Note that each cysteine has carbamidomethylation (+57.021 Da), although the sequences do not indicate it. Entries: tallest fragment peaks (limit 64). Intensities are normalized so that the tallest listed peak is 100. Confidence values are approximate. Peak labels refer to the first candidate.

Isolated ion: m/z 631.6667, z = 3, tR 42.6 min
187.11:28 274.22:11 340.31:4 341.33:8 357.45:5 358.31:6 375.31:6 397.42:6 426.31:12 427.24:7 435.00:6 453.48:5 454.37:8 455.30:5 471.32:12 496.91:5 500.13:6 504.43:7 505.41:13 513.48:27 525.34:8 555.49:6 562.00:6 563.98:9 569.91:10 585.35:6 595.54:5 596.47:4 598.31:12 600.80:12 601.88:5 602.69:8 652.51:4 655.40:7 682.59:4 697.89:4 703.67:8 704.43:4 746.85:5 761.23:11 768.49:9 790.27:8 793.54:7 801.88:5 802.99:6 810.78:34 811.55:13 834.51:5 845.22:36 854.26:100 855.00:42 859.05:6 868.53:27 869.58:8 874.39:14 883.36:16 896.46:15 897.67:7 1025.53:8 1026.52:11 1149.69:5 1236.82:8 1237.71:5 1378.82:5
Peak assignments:
ion	m/z
y2	187.11
y3	274.22
b3-H2O	340.31
b3	358.31
y9²⁺	435.00
b4-NH3	454.37
b4	471.32
b9-H2O²⁺	504.43
b9²⁺	513.48
b10²⁺	562.00
b16³⁺	569.91
b6	655.40
b14²⁺	761.23
b7 or y15²⁺	768.49
b15²⁺	810.78
b16-H2O²⁺	845.22
b16²⁺	854.26
y9	868.53
y9 M+1	869.58
y17²⁺	883.36
b8	896.46
b9	1025.53
Rank 1: KNDIPSLKEPGFGHVSPA, 99%
Modifications: none
Elemental formula: C85H133N23O26
Intensity explained: 55%
Precursor neutral mass: 1891.978 Da
Residues whose order the peaks leave open: N2-D3, P5-S6, L7-K8, G11-H14, P17-A18

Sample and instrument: Material from Sus scrofa domesticus was analysed. The digestion used trypsin. Setup: LTQ Orbitrap Velos, CID. Fragment masses are of low resolution, good to about 0.5 m/z.